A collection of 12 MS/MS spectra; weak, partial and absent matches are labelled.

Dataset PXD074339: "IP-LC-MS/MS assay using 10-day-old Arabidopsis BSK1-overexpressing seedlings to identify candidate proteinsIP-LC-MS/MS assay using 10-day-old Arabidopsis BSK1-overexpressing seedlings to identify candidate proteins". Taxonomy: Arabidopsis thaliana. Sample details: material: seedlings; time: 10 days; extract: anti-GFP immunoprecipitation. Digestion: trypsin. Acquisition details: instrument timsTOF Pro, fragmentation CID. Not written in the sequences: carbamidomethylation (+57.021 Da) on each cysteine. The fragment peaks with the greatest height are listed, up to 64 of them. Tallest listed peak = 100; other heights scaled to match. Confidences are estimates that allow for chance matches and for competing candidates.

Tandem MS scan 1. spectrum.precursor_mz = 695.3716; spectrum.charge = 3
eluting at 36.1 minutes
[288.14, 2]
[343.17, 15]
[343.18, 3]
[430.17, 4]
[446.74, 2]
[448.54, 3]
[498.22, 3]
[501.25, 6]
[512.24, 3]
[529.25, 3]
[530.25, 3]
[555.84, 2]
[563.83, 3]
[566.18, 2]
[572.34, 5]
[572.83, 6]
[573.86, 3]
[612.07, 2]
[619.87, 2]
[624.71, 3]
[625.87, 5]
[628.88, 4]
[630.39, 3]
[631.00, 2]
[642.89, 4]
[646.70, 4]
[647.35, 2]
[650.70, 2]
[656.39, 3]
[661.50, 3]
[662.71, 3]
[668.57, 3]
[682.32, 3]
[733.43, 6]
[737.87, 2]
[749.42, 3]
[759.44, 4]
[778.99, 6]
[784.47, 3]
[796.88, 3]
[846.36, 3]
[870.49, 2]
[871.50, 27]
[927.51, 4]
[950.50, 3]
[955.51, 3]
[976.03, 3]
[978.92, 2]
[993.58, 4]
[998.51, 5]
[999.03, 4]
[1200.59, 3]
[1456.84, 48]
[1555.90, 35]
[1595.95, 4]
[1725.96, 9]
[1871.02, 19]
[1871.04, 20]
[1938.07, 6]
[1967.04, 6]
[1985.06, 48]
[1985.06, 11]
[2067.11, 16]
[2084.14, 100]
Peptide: VNEWVAEITKRPASEKVQ
Est. probability: 90%
Marked peaks: 2084.14 prec+ | 1456.84 y13+ | 1985.06 y17+ | 1555.90 y14+ | 871.50 y15++ | 1871.02 y16+ | 343.17 b3+ | 1967.04 y17-H2O+ | 1938.07 b17+ | 501.25 a4+ | 572.34 y10++ | 927.51 y16-NH3++ | 430.17 int(NEW) | 628.88 y11++ | 529.25 b4+ | 682.32 b6-NH3+ | 563.83 y10-NH3++ | 619.87 y11-H2O++

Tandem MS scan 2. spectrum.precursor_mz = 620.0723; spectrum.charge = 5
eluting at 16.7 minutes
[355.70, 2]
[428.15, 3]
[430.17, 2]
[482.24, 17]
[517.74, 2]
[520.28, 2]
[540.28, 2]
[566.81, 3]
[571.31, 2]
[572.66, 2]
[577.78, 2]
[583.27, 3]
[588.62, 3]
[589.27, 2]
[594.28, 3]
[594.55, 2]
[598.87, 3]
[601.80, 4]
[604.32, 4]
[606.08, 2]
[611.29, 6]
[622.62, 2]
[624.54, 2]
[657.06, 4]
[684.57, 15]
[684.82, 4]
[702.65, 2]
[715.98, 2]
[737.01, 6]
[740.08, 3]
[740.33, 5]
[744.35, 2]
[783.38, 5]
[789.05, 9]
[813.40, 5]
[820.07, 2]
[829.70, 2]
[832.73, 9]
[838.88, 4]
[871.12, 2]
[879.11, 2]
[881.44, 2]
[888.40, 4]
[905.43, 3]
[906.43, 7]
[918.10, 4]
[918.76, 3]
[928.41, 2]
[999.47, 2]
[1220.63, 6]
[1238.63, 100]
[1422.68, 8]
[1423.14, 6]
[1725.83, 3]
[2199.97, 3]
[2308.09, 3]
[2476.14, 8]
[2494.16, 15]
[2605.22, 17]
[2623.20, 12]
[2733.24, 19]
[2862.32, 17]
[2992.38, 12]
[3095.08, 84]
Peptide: SEEQEEGSYRKPSYGRSEEQEEGSYR
Est. probability: 60%
Marked peaks: 2733.24 y23-H2O+ | 482.24 y4+ | 2605.22 y22-H2O+ | 2862.32 y24-H2O+ | 2494.16 y21+ | 2623.20 y22+ | 789.05 y20+++ | 2476.14 y21-H2O+ | 611.29 y5+ | 740.33 y6+ | 838.88 y14++ | 2308.09 y19+

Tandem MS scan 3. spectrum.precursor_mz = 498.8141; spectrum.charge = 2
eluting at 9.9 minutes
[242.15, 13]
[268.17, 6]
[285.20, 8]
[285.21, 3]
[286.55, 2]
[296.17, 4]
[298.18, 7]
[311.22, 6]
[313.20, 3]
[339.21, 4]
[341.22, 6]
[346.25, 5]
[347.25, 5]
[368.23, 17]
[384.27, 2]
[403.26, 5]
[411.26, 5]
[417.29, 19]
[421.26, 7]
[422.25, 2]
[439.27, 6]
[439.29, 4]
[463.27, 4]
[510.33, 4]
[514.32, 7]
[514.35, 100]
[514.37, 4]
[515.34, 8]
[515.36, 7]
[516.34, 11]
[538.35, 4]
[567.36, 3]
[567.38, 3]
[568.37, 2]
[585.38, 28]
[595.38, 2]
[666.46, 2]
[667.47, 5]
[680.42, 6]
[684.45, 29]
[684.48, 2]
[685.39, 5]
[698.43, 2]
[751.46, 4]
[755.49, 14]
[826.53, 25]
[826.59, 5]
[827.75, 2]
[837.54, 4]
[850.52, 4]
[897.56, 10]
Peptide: VAAAVAPAKAK
Est. probability: 99%
Marked peaks: 684.45 y7+ | 585.38 y6+ | 826.53 y9+ | 417.29 y4+ | 368.23 int(APAK) | 755.49 y8+ | 242.15 b3+ | 897.56 y10+ | 268.17 int(VAP) | 346.25 y3+ | 850.52 b10+ | 339.21 int(AVAP)

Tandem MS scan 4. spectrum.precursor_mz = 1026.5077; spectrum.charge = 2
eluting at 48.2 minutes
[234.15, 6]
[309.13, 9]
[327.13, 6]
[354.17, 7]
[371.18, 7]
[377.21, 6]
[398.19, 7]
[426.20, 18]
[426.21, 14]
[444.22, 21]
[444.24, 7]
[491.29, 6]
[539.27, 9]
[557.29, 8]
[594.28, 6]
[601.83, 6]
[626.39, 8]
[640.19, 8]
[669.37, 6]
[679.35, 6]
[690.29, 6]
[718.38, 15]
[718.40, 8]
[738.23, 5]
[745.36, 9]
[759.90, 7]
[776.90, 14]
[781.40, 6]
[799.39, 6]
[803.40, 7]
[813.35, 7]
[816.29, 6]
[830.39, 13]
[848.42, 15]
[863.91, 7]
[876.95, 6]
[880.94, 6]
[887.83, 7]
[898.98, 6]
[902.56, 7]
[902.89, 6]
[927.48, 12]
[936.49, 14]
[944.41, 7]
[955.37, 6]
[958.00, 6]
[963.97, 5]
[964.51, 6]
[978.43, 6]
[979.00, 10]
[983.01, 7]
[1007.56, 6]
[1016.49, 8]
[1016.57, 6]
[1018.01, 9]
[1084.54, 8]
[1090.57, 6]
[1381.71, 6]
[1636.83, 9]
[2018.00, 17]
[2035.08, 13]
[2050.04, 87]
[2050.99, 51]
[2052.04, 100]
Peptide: EQSVINQQYLMNELQSK
Est. probability: 90%
Marked peaks: 426.20 b4-H2O+ | 718.38 y6+ | 1018.01 prec-NH3++ | 539.27 b5-H2O+ | 557.29 b5+ | 234.15 y2+ | 327.13 b3-H2O+ | 799.39 b7+

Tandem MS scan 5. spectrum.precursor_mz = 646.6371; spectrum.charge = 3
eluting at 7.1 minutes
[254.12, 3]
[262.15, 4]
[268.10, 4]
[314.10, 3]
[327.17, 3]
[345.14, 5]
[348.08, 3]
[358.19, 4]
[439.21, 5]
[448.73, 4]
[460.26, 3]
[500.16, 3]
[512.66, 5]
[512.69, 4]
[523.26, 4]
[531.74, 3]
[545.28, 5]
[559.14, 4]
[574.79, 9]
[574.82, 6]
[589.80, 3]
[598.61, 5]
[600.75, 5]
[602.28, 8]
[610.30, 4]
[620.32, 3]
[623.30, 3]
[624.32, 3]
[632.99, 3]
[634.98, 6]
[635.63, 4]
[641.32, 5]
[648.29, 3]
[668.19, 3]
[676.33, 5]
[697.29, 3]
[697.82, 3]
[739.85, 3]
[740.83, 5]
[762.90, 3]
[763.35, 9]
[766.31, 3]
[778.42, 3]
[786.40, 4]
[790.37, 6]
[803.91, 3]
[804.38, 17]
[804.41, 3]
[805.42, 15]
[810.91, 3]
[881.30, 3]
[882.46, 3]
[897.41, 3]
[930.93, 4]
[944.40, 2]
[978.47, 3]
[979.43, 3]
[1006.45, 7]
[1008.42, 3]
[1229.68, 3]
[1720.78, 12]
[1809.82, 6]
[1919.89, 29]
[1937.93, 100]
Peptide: RVSSNMDSEKSEQQNAK
Est. probability: 90%
Marked peaks: 1937.93 prec+ | 804.38 y7+ | 1720.78 b15+ | 574.79 y10++ | 602.28 b11-H2O++ | 1006.45 b9+ | 790.37 b7+ | 439.21 b8++ | 739.85 b13++ | 623.30 y11-H2O++ | 460.26 y4+ | 697.82 y12++

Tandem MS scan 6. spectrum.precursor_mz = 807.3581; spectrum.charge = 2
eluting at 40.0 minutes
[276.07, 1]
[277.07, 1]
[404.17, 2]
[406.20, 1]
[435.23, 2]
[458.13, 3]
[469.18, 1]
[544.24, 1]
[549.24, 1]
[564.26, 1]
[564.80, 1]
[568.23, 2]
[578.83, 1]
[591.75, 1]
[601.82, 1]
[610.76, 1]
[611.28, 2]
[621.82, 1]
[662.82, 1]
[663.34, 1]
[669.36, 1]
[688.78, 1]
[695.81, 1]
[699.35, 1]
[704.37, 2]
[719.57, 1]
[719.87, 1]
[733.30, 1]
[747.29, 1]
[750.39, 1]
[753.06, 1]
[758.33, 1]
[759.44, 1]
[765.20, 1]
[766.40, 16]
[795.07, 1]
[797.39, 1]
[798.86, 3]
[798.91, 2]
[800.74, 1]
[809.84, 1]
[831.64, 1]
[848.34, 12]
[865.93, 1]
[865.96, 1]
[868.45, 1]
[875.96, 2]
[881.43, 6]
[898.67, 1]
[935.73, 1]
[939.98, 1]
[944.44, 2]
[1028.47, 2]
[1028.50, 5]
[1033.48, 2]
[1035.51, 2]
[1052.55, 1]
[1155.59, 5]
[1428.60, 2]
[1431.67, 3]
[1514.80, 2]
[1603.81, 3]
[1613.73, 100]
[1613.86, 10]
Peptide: [Gln->pyro-Glu]-QACDKFDPSFYPR
Est. probability: 90%
Marked peaks: 766.40 y6+ | 881.43 y7+ | 458.13 b4+ | 435.23 y3+ | 1028.47 y8+ | 733.30 b6+

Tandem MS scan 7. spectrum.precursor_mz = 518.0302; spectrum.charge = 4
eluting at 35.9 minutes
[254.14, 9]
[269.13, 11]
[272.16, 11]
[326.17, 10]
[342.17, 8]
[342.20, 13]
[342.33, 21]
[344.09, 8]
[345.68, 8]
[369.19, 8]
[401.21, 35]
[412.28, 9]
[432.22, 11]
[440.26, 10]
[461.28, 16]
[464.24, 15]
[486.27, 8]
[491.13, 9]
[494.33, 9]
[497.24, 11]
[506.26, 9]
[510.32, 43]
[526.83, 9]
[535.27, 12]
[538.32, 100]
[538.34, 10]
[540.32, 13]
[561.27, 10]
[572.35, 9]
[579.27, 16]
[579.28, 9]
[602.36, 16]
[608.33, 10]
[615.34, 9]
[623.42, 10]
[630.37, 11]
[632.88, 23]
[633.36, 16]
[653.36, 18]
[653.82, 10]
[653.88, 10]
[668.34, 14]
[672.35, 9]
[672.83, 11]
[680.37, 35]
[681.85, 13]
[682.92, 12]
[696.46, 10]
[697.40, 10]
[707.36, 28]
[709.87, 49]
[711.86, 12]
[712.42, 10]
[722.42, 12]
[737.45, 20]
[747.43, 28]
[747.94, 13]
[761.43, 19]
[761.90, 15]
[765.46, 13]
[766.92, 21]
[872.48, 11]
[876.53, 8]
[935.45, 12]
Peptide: NRAPVLGGLRTEAGEFPER
Est. probability: 60%
Marked peaks: 538.32 b5+ | 709.87 y13++ | 401.21 y3+ | 747.43 b8-H2O+ | 672.83 y12-NH3++

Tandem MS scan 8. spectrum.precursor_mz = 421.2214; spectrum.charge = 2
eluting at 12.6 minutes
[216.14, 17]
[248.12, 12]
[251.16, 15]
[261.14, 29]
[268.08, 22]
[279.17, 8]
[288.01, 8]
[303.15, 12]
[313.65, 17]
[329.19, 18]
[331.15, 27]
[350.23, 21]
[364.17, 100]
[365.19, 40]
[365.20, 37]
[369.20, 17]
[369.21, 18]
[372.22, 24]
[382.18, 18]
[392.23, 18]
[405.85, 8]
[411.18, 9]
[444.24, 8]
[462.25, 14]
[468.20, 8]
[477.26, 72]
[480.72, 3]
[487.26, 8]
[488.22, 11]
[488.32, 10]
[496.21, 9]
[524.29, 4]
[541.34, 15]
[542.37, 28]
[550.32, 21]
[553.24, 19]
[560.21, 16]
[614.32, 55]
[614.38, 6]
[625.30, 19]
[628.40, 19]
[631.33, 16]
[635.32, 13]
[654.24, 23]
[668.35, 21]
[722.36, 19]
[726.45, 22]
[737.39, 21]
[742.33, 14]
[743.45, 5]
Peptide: NLHLCGK
Est. probability: 70%
Marked peaks: 614.32 y5+ | 365.19 b3+

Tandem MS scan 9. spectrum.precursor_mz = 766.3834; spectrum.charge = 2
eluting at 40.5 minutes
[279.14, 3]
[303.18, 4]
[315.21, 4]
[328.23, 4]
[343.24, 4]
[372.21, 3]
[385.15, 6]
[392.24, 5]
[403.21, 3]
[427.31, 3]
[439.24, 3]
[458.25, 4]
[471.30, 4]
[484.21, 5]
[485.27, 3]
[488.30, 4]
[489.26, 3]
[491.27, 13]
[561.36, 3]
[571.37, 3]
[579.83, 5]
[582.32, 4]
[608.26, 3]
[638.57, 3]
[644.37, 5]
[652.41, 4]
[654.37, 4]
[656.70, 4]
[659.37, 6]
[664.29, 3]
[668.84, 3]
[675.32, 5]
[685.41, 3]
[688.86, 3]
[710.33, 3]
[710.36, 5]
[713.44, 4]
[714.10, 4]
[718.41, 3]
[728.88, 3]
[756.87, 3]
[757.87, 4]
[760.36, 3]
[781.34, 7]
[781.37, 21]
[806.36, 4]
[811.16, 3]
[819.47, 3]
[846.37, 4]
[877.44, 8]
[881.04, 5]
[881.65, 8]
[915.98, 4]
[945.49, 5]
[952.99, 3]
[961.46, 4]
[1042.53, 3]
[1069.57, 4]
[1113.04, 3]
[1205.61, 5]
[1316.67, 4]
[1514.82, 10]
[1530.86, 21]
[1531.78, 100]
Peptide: SKGFAFLAYEDQR
Est. probability: 60%
Marked peaks: 781.34 y6+ | 303.18 y2+ | 757.87 prec-NH3++

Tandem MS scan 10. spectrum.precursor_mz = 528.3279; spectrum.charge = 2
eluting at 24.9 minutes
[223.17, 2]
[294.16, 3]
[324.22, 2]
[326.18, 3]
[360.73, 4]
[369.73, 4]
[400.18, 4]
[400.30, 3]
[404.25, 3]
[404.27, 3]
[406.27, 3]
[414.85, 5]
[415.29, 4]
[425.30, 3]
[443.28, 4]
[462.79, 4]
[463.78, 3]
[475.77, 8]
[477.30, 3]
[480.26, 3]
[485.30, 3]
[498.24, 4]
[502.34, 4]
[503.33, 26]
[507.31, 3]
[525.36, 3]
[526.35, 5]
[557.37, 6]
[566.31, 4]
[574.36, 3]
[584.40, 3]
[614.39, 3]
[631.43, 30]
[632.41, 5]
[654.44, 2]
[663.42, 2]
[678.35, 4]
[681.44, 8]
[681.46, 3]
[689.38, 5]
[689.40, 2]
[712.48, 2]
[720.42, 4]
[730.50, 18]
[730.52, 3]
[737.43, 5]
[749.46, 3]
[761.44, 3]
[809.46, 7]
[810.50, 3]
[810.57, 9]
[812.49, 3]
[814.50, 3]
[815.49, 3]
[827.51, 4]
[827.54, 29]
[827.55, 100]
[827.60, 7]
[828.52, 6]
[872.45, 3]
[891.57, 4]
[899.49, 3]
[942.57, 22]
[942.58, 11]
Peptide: LDPVKVTGVK
Est. probability: 99%
Marked peaks: 631.43 y6+ | 827.54 y8+ | 503.33 y5+ | 942.57 y9+ | 730.50 y7+ | 462.79 y9-H2O++ | 485.30 y5-H2O+ | 614.39 y6-NH3+ | 404.25 y4+ | 810.50 y8-NH3+ | 326.18 b3+ | 712.48 y7-H2O+

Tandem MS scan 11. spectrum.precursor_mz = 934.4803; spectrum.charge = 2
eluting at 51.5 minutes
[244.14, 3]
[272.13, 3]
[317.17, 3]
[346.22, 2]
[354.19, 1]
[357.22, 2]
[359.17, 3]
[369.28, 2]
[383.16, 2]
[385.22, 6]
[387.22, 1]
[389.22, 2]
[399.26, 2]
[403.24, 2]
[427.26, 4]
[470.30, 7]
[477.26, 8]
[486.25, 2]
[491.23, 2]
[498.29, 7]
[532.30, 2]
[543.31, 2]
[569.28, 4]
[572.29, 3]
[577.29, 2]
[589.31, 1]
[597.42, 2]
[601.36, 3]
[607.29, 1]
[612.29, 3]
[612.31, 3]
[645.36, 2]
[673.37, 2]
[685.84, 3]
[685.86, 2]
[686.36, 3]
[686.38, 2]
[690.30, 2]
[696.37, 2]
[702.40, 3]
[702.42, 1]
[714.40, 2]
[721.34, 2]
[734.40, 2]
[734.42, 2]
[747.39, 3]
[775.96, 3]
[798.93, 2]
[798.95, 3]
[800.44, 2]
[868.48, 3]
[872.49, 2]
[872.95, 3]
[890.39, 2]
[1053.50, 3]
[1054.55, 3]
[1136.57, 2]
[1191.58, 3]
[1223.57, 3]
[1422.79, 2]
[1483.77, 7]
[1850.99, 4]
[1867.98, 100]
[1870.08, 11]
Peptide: AAEILFGLGFDKEMQAK
Est. probability: 90%
Marked peaks: 477.26 y4+ | 1483.77 y13+ | 498.29 b5+ | 1053.50 y9+ | 685.84 y12++ | 612.31 y11++ | 696.37 b13++ | 645.36 b6+ | 872.49 b9+ | 798.93 y14++

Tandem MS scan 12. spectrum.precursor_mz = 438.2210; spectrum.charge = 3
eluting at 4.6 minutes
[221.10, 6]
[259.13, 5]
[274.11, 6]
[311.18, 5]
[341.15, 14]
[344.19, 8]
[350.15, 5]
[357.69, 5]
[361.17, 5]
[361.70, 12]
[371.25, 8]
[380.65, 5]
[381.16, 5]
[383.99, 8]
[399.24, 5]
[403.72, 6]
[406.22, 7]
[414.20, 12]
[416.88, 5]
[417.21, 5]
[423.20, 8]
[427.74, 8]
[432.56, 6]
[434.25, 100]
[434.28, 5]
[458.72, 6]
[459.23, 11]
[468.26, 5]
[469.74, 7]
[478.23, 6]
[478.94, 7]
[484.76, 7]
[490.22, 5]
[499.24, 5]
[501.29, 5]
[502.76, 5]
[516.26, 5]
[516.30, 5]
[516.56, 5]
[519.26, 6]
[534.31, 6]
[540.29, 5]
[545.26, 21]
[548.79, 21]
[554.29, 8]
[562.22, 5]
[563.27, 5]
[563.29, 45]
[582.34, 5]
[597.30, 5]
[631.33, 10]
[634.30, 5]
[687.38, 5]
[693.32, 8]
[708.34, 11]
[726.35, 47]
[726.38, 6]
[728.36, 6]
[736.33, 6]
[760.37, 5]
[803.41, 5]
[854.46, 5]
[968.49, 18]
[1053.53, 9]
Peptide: TDKNKYESTAR
Est. probability: 90%
Marked peaks: 726.35 y6+ | 563.29 y5+ | 545.26 y5-H2O+ | 548.79 y9++ | 968.49 y8+ | 708.34 y6-H2O+ | 221.10 b4-H2O++ | 597.30 y10-H2O++ | 417.21 y4-NH3+